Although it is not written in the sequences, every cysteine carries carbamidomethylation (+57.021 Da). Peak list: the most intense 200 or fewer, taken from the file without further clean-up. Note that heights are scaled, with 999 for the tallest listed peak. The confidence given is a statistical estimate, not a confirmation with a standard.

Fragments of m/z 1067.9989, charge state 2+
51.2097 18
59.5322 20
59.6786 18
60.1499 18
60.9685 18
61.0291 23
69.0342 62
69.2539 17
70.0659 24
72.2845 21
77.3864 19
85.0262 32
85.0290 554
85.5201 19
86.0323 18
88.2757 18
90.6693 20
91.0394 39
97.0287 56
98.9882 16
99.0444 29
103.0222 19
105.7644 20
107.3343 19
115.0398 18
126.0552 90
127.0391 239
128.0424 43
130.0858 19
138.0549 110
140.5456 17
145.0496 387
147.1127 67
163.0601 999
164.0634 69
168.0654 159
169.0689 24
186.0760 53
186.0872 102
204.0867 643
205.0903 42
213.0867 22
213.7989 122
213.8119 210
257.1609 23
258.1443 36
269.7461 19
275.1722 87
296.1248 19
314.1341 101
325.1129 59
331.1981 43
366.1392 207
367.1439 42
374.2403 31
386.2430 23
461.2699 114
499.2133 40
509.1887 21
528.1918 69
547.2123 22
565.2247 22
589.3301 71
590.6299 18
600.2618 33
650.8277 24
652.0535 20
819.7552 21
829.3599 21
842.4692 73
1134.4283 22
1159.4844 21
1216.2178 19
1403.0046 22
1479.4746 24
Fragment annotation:
mz,ion
147.1127,y1+
275.1722,y2+
374.2403,y3+
461.2699,y4+
589.3301,y5+
842.4692,y8+
186.0872,b2+
499.2133,b5+
600.2618,b6+
130.0858,y1-NH3+
257.1609,y2-H2O+
258.1443,y2-NH3+
70.0659,immonium P
Top candidate: ANPDTTYTAENDPGVQSVQK (fairly confident)
Formula: C89H139N25O36; Intensity explained: 12%; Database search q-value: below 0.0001; From protein: Transaldolase (CNAG_01984, J9VV89); Position in protein: 190-209; Measured neutral mass: 2133.983 Da; Stretches of unproven order: A1-N2, P3-T5, Y7-D12, P13-V15

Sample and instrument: The sample material stems from Cryptococcus neoformans VNI. Peptides were generated by digestion with trypsin. Mass spectrometer: Q Exactive HF.